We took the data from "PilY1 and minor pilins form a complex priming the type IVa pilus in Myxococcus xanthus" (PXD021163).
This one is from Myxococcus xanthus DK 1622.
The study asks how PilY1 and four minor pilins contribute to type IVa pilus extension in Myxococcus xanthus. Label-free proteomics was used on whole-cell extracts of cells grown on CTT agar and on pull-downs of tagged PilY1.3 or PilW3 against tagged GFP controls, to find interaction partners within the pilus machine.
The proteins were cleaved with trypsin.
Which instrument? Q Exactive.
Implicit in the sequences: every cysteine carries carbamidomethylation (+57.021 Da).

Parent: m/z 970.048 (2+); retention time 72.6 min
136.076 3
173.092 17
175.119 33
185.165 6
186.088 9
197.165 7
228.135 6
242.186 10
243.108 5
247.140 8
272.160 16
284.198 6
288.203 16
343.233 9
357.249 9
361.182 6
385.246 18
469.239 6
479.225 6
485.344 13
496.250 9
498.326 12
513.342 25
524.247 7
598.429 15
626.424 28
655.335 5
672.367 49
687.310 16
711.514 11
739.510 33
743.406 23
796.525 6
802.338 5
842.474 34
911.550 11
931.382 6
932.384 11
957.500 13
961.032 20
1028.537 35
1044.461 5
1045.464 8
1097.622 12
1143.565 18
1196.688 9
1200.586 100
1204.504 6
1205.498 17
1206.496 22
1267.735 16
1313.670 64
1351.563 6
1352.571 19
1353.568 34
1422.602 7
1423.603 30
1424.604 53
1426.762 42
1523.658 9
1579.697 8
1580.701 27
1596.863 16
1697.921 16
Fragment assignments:
y(1) +R: 175.119
y(2) +L: 288.203
y(6): 672.367
y(7) +A: 743.406
y(8) +V: 842.474
y(9) +D: 957.500
y(10) +A: 1028.537
y(11) +D: 1143.565
y(12) +G: 1200.586
y(13) +L: 1313.670
y(14) +L: 1426.762
y(16) +GL: 1596.863
y(17) +T: 1697.921
b(2) +KL: 242.186
b(3) +T: 343.233
b(5) +GL: 513.342
b(6) +L: 626.424
b(7) +L: 739.510
b(8) +G: 796.525
b(9) +D: 911.550
b(11) +AD: 1097.622
b(12) +V: 1196.688
b(13) +A: 1267.735
y(6)-NH3: 655.335
a(5): 485.344
a(6): 598.429
a(7): 711.514
internal LTG: 272.160
internal GLL: 284.198
internal LTGL: 385.246
Possible sequences:
#1 KLTGLLLGDADVAPGTELR (confidence 0.99)
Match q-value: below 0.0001
Residues whose order the peaks leave open: K1-L2, G4-L5, P14-E17